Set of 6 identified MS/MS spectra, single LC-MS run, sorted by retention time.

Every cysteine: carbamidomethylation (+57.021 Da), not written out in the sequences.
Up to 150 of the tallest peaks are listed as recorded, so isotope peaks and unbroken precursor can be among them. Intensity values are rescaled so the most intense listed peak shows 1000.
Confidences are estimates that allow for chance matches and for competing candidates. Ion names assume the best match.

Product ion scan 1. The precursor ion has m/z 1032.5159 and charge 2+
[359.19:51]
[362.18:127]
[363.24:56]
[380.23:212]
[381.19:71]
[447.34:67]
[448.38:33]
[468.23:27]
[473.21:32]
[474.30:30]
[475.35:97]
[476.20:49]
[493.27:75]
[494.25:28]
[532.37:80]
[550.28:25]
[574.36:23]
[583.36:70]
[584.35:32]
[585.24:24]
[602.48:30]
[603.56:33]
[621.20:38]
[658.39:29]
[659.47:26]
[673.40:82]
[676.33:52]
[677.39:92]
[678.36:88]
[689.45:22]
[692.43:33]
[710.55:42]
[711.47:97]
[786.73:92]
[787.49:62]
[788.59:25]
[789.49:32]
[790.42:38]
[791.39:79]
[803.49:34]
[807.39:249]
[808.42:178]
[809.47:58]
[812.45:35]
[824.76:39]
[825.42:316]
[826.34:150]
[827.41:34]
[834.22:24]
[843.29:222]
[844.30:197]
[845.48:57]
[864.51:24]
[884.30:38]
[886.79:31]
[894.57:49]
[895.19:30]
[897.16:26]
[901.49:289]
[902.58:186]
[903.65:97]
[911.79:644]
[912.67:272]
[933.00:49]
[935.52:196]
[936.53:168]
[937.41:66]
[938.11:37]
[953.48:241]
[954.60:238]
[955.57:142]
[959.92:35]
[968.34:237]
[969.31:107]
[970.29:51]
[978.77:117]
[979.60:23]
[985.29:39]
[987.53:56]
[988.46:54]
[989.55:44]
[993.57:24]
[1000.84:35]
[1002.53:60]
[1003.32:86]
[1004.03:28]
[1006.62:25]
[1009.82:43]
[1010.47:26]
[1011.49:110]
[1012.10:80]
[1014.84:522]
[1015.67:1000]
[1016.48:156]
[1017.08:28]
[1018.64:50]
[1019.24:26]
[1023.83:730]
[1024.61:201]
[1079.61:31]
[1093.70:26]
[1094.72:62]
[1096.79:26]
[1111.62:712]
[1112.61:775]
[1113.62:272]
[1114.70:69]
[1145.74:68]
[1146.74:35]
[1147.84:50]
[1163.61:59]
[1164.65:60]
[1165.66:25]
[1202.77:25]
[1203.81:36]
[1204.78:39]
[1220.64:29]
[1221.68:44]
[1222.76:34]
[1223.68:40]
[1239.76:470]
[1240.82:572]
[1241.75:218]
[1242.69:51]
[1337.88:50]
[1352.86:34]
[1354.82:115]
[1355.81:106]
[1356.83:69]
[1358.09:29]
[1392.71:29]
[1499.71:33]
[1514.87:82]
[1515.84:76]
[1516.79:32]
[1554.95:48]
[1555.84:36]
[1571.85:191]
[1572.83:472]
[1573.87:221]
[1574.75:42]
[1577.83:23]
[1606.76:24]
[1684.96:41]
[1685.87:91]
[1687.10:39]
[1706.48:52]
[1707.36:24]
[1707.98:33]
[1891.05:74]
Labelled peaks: 359.19 -> y3; 362.18 -> b3-H2O; 380.23 -> b3; 381.19 -> b3 M+1; 475.35 -> b4-H2O; 493.27 -> b4; 494.25 -> b4 M+1; 532.37 -> b5-H2O; 550.28 -> b5; 673.40 -> y6; 692.43 -> b6-H2O; 786.73 -> y15^2; 787.49 -> y7; 788.59 -> y7 M+1; 807.39 -> b7-H2O; 825.42 -> b7; 826.34 -> b7 M+1; 843.29 -> y16^2; 901.49 -> y9; 902.58 -> y9 M+1; 911.79 -> y17^2; 935.52 -> b8-H2O; 953.48 -> b8; 968.34 -> y18^2; 1023.83 -> precursor-H2O^2; 1093.70 -> y11-H2O; 1111.62 -> y11; 1163.61 -> b10; 1220.64 -> b11; 1221.68 -> y12-H2O; 1239.76 -> y12; 1354.82 -> y13; 1355.81 -> y13 M+1; 1514.87 -> y14; 1515.84 -> y14 M+1; 1571.85 -> y15; 1684.96 -> y16
Potential peptides: {"ELHIGCDKPLGGNANEIAR": "99%"}
Modified residues: only the fixed ones
Theoretical neutral mass: 2063.0218 Da
Order not shown by the fragments: P9-L10, A14-E16, I17-R19

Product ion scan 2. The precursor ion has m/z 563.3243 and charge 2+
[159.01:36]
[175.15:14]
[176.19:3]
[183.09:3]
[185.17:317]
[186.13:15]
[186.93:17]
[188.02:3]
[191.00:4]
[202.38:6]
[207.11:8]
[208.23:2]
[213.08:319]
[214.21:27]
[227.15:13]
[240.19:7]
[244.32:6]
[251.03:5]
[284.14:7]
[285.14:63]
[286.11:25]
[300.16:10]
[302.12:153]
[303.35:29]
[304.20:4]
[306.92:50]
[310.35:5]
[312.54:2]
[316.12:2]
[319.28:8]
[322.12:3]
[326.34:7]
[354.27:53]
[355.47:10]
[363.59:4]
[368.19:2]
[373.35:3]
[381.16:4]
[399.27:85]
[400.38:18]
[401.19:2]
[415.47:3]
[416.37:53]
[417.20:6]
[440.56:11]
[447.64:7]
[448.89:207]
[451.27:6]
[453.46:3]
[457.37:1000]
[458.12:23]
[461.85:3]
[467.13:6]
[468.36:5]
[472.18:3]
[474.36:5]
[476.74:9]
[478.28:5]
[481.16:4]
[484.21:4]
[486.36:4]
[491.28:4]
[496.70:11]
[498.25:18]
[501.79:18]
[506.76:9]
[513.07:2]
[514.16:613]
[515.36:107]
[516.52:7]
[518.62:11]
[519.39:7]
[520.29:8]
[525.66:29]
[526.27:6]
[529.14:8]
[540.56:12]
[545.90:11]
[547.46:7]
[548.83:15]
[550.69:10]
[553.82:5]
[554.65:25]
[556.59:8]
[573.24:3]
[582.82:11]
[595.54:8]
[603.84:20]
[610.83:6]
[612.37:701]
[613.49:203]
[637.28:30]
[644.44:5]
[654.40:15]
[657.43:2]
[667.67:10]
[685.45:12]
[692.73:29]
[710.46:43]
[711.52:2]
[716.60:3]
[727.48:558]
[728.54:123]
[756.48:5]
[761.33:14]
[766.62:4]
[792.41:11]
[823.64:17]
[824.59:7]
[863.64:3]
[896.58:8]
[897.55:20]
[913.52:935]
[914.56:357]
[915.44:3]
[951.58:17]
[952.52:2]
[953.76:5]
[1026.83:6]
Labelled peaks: 159.01 -> W immonium; 185.17 -> a2; 213.08 -> b2; 285.14 -> y2-H2O; 306.92 -> y5^2; 399.27 -> b3; 400.38 -> b3 M+1; 416.37 -> y3; 417.20 -> y3 M+1; 457.37 -> y7^2; 514.16 -> b4 or y8^2; 515.36 -> y4; 516.52 -> y4 M+1; 612.37 -> y5; 613.49 -> y5 M+1; 710.46 -> b6; 711.52 -> b6 M+1; 727.48 -> y6; 728.54 -> y6 M+1; 913.52 -> y7; 914.56 -> y7 M+1
Potential peptides: {"VLWDPVLQR": "99%"}
Modified residues: none
Theoretical neutral mass: 1124.6342 Da
Order not shown by the fragments: V1-L2, L7-R9

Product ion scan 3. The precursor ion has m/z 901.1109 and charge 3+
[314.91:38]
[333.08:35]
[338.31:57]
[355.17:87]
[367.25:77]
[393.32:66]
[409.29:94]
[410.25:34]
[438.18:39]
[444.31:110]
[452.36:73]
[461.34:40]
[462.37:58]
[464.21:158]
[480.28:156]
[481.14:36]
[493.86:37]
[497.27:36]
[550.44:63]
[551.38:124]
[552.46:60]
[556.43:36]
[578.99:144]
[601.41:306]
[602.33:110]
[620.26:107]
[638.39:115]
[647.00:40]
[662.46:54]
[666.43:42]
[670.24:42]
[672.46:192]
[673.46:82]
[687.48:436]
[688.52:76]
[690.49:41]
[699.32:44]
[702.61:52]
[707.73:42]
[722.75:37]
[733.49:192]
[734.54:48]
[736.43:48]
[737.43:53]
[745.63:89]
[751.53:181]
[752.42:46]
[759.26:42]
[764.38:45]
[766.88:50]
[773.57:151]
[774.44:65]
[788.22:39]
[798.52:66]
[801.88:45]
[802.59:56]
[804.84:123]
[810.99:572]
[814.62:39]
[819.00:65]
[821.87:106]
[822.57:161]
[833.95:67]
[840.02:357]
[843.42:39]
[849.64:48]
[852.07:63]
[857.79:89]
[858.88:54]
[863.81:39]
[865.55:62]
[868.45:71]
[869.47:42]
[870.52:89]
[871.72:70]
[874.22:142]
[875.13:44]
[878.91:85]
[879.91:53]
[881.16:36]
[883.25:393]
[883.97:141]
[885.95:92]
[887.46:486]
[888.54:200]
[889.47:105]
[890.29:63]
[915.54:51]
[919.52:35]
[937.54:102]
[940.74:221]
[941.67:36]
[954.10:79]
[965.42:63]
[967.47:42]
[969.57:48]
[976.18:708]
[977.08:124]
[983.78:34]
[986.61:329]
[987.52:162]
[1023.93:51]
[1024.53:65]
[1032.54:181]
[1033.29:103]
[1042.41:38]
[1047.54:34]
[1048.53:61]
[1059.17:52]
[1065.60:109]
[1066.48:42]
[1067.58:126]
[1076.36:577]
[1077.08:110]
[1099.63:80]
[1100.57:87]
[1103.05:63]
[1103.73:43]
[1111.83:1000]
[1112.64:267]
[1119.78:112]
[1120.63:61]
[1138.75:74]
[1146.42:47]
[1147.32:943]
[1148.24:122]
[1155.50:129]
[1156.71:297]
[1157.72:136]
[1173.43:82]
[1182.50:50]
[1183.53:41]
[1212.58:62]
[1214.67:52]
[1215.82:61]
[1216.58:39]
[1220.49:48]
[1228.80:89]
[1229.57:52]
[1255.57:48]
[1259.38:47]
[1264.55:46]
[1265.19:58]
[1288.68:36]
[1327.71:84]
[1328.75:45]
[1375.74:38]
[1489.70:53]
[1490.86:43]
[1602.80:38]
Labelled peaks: 393.32 -> y3; 409.29 -> b4; 410.25 -> b4 M+1; 444.31 -> y8^2; 462.37 -> b5-H2O; 464.21 -> y4; 480.28 -> b5; 481.14 -> b5 M+1; 551.38 -> b6; 552.46 -> b6 M+1; 578.99 -> y11^2; 601.41 -> y5; 602.33 -> y5 M+1; 638.39 -> b7; 672.46 -> y6; 673.46 -> y6 M+1; 733.49 -> b8-H2O; 734.54 -> b8-H2O M+1; 745.63 -> y14^2; 751.53 -> b8; 752.42 -> b8 M+1; 773.57 -> y7 or b15^2; 810.99 -> y23^3; 819.00 -> y15^2; 822.57 -> b9; 840.02 -> y24^3; 870.52 -> y8-NH3; 874.22 -> y16-H2O^2; 883.25 -> y16^2; 887.46 -> y8; 888.54 -> y8 M+1; 919.52 -> b10-H2O; 937.54 -> b10; 940.74 -> y17^2; 969.57 -> y9-NH3; 976.18 -> y18^2; 986.61 -> y9; 987.52 -> y9 M+1; 1032.54 -> y19^2; 1065.60 -> b11; 1066.48 -> b11 M+1; 1076.36 -> y20^2; 1099.63 -> y10; 1111.83 -> y21^2; 1119.78 -> b22^2; 1147.32 -> y22^2; 1155.50 -> b23^2; 1156.71 -> y11; 1157.72 -> y11 M+1; 1228.80 -> b24^2; 1327.71 -> b13; 1328.75 -> b13 M+1; 1602.80 -> b16
Potential peptides: {"LASHAASIADQFDAM(+15.99)GLVNTAHAFAR": "99%"}
Modified residues: oxidation on M15
Theoretical neutral mass: 2700.3078 Da
Order not shown by the fragments: L1-A2, A14-M15, N19-T20, A25-R26

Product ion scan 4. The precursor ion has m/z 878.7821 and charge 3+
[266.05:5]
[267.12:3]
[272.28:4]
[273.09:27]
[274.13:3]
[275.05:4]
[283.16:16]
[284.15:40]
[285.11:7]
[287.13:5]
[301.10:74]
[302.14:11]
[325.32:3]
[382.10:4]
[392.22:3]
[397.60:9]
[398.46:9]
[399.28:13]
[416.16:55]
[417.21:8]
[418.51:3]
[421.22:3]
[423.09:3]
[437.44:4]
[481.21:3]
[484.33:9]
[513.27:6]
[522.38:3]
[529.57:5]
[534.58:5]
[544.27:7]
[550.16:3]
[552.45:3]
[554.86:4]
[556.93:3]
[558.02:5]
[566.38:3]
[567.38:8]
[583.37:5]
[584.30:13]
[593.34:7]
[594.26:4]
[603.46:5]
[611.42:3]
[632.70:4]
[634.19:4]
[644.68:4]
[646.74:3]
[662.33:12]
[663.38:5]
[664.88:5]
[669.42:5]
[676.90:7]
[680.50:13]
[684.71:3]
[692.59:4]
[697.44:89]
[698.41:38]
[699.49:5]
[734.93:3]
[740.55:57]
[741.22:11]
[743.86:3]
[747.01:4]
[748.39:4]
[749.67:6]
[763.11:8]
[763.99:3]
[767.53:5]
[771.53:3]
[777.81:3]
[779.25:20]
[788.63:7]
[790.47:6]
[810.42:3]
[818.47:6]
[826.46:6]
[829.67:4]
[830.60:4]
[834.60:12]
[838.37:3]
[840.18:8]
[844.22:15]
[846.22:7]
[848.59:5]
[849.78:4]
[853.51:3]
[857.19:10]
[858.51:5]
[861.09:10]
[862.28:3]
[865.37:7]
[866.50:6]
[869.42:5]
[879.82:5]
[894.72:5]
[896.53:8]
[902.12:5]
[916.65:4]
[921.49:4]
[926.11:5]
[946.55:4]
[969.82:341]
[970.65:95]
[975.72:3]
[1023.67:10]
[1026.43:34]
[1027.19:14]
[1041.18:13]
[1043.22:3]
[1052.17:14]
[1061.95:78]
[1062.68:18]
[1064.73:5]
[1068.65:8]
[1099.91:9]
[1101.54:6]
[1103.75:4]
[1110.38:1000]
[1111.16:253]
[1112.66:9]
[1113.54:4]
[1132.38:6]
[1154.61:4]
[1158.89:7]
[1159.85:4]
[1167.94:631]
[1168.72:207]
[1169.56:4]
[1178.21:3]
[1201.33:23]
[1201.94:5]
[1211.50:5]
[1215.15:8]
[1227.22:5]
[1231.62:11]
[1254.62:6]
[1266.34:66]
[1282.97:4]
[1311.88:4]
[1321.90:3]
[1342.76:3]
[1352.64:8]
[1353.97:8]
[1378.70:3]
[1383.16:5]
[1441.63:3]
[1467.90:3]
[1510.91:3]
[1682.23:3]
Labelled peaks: 273.09 -> a2; 284.15 -> b2-NH3; 301.10 -> b2; 416.16 -> b3; 417.21 -> b3 M+1; 697.44 -> b6; 698.41 -> b6 M+1; 969.82 -> y17^2; 1026.43 -> y18^2; 1061.95 -> y19^2; 1110.38 -> y20^2; 1167.94 -> y21^2
Potential peptides: {"NWDPAIPLFLDDVDEQGRPAPLR": "90%"}
Modified residues: none
Theoretical neutral mass: 2633.3238 Da
Order not shown by the fragments: N1-W2, P7-R23

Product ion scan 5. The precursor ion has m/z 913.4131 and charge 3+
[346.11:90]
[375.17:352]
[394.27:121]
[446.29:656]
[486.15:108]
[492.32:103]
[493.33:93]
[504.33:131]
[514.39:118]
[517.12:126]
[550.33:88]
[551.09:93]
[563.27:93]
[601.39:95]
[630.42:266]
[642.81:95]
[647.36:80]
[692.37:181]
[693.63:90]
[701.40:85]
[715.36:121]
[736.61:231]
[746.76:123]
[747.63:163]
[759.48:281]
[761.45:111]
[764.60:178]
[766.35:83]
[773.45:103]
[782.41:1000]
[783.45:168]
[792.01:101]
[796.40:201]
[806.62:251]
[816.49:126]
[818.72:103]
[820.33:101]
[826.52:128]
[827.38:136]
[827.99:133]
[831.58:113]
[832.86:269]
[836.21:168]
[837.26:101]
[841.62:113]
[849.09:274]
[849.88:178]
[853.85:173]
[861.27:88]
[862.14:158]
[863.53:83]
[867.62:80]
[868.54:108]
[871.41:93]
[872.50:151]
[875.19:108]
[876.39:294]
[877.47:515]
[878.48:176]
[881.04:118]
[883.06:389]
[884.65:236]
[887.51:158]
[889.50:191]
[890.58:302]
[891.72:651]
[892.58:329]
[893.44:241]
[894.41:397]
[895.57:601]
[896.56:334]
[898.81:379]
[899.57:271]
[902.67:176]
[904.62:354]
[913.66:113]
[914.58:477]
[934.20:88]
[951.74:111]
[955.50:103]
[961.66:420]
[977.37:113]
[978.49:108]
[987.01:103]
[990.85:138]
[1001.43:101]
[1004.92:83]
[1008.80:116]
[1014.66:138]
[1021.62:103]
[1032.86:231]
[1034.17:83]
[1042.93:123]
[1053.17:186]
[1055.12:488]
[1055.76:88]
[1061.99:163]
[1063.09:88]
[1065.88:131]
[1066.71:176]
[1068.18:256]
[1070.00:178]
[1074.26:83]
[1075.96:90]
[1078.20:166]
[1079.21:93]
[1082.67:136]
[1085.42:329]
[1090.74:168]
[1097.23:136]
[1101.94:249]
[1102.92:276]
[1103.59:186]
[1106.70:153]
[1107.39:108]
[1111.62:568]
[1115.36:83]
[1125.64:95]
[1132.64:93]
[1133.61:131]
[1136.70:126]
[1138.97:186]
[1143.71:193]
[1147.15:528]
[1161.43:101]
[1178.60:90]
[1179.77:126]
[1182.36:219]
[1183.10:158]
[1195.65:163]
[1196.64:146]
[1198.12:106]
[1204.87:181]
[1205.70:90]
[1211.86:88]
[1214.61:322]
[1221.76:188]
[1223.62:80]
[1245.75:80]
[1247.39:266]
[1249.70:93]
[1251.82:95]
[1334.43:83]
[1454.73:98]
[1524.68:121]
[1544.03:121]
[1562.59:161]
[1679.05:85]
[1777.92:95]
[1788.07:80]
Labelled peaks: 375.17 -> y3; 446.29 -> y4; 630.42 -> y6; 759.48 -> y7; 826.52 -> b7; 849.09 -> y17^2; 872.50 -> y8-H2O; 889.50 -> b17^2; 890.58 -> y8; 955.50 -> b8; 961.66 -> y9; 1055.12 -> b20^2; 1074.26 -> y21^2; 1111.62 -> b21^2; 1147.15 -> b22^2; 1178.60 -> y11-NH3; 1195.65 -> y11; 1196.64 -> y11 M+1; 1214.61 -> b11; 1223.62 -> y24^2; 1247.39 -> b24^2; 1249.70 -> y12-NH3; 1454.73 -> b14-H2O; 1777.92 -> b17
Potential peptides: {"EYIADSFESTAGSNAYAAMELAAEAR": "99%"}
Modified residues: none
Theoretical neutral mass: 2737.2177 Da
Order not shown by the fragments: E1-Y2, I3-D5, S6-F7, T10-A11, G12-A15, Y16-A17, A25-R26

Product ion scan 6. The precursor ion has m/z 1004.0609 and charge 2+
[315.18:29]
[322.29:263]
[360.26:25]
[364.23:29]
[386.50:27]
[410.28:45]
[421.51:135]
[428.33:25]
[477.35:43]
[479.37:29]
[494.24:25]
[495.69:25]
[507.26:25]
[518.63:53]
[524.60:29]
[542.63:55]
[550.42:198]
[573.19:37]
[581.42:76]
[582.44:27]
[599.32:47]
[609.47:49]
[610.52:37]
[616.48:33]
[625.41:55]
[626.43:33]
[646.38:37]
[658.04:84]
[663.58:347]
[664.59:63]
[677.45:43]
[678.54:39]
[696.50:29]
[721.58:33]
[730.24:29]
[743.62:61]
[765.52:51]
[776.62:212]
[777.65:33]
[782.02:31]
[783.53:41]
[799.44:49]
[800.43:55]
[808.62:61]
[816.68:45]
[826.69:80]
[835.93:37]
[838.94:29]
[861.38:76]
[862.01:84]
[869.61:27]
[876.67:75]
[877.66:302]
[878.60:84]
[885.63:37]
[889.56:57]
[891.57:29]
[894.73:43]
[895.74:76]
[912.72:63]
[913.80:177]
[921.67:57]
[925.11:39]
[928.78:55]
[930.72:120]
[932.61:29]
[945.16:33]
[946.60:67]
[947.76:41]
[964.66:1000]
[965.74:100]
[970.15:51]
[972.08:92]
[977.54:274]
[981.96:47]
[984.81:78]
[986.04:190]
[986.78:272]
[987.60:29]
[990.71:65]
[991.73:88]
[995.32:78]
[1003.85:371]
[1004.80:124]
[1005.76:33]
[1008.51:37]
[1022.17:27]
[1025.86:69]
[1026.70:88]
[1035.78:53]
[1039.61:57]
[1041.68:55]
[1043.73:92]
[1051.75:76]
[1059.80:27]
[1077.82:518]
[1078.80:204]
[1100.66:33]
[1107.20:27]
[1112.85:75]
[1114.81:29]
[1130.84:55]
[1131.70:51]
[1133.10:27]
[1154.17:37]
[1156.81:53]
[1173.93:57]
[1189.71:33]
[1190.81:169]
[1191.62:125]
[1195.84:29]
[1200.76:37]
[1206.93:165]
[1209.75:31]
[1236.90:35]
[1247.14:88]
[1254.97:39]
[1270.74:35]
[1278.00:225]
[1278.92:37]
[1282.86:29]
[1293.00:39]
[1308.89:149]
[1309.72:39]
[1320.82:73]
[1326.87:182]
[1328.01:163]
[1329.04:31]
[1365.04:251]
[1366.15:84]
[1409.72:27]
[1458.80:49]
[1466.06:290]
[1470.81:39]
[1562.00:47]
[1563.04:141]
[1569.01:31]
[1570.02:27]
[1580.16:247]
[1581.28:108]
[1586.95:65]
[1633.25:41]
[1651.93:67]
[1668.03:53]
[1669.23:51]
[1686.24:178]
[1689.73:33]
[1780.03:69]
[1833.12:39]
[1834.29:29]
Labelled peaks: 322.29 -> y2; 421.51 -> y3; 428.33 -> b4; 524.60 -> b5-H2O; 550.42 -> y4; 625.41 -> b6-H2O; 663.58 -> y5; 664.59 -> y5 M+1; 776.62 -> y6; 777.65 -> y6 M+1; 877.66 -> y7; 878.60 -> y7 M+1; 912.72 -> b9-H2O; 930.72 -> b9; 964.66 -> y8; 965.74 -> y8 M+1; 1026.70 -> b10-NH3; 1043.73 -> b10; 1059.80 -> y9-H2O; 1077.82 -> y9; 1078.80 -> y9 M+1; 1112.85 -> b11-H2O; 1130.84 -> b11; 1190.81 -> y10; 1191.62 -> y10 M+1; 1278.00 -> y11; 1278.92 -> y11 M+1; 1326.87 -> b13-H2O; 1328.01 -> b13-H2O M+1; 1365.04 -> y12; 1366.15 -> y12 M+1; 1466.06 -> y13; 1562.00 -> y14-H2O; 1563.04 -> y14-NH3; 1569.01 -> b15-H2O; 1580.16 -> y14; 1581.28 -> y14 M+1; 1586.95 -> b15; 1668.03 -> b16-H2O; 1686.24 -> b16; 1833.12 -> b17; 1834.29 -> b17 M+1
Potential peptides: {"LSNLNTSSLLSTILEVFR": "99%"}
Modified residues: none
Theoretical neutral mass: 2006.1048 Da
Order not shown by the fragments: L1-L4

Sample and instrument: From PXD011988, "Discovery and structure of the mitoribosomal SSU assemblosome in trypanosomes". Source species: Trypanosoma brucei brucei TREU927. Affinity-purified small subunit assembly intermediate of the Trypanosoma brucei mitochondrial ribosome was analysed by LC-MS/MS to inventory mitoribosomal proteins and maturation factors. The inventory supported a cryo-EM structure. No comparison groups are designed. The sample: strain: TREU927; material: affinity-purified mitoribosomal small subunit assembly intermediate. For digestion, trypsin was used. Spectrometer: LTQ Orbitrap Elite. Fragment m/z values are accurate only to about 0.5.